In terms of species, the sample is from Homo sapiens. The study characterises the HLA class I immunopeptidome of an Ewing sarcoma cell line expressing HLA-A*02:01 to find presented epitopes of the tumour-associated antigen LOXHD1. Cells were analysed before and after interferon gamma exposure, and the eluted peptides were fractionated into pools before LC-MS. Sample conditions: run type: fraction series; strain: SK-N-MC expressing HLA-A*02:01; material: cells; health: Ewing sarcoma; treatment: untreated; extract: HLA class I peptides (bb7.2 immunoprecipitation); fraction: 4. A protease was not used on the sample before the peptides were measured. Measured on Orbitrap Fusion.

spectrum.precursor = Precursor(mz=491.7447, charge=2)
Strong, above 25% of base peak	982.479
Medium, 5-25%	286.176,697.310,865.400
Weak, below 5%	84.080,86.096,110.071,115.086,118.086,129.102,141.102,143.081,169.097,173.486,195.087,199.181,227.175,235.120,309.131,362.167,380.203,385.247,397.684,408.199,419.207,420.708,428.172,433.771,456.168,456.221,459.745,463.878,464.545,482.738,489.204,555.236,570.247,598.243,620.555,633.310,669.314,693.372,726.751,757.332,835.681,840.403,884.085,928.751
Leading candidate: AAM(+15.99)NGHVPAV (99%)
Modifications: oxidation on M3
Calculated mass: 981.4702 Da
Intensity explained: 79%
Species: Homo sapiens
Order not shown by the fragments: N4-H6
Identified fragments: Imm-H 110.07, a2 115.09, y1 118.09, b2 143.08, y3 286.18, int NGH 309.13, y4 385.25, b8^2 397.68, int NGHV 408.20, y8^2 420.71, int M(+15.99)NGH 456.17, y9^2 456.22, p-CH4SO^2 459.75, p-H2O^2 482.74, a6 570.25, b6 598.24, b7-CH4SO 633.31, a7 669.31, y7 693.37, b7 697.31, y8 840.40, b9 865.40, p 982.48